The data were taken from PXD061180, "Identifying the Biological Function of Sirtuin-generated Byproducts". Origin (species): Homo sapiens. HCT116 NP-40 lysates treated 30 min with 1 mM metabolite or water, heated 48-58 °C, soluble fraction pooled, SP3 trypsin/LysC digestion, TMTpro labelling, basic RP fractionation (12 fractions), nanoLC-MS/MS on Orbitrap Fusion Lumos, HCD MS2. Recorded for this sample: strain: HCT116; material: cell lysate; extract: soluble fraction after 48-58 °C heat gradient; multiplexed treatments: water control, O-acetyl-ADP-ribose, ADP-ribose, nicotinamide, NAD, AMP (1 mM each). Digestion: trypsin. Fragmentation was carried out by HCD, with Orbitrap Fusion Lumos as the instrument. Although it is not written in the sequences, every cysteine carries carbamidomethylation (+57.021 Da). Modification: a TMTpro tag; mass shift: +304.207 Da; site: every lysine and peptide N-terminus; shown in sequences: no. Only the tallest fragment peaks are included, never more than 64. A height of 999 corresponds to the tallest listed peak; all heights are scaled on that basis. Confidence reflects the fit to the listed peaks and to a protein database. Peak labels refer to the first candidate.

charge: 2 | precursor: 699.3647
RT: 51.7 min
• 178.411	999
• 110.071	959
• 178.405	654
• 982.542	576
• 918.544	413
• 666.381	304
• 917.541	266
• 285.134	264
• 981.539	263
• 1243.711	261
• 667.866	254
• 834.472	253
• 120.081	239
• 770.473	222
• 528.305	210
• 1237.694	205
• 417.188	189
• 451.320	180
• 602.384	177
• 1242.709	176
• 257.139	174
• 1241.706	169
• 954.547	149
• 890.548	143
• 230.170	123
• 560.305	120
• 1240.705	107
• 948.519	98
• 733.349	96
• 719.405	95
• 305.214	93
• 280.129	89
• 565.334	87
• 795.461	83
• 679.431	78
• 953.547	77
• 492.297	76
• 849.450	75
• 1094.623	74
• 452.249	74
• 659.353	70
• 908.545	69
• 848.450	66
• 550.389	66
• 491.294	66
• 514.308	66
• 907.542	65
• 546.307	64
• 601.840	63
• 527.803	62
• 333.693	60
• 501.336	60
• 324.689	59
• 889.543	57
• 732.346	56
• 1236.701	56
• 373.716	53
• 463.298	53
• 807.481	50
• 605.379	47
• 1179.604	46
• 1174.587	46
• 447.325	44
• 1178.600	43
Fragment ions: 280.129: y2 +FN, 417.188: y3 +H, 732.346: y6 +PAF, 452.249: b1 +M(ox), 565.334: b2 +L, 666.381: b3 +T, 834.472: b5 +PA, 981.539: b6 +F, 501.336: b2-CH4SO, 602.384: b3-CH4SO, 770.473: b5-CH4SO, 917.541: b6-CH4SO, 953.547: a6, 110.071: imm H, 120.081: imm F, 305.214: cleaved tag
Likeliest peptide: M(ox)LTPAFHFN
Chance of being right: 0.99
Competing matches: -
Formula: C59[13C]7H97N13[15N]2O16S | Mass error: +1.0 ppm | Precursor neutral mass: 1396.715 Da | Peptide ends: one end was not made by the enzyme | Order not shown by the fragments: P4-A5, F8-N9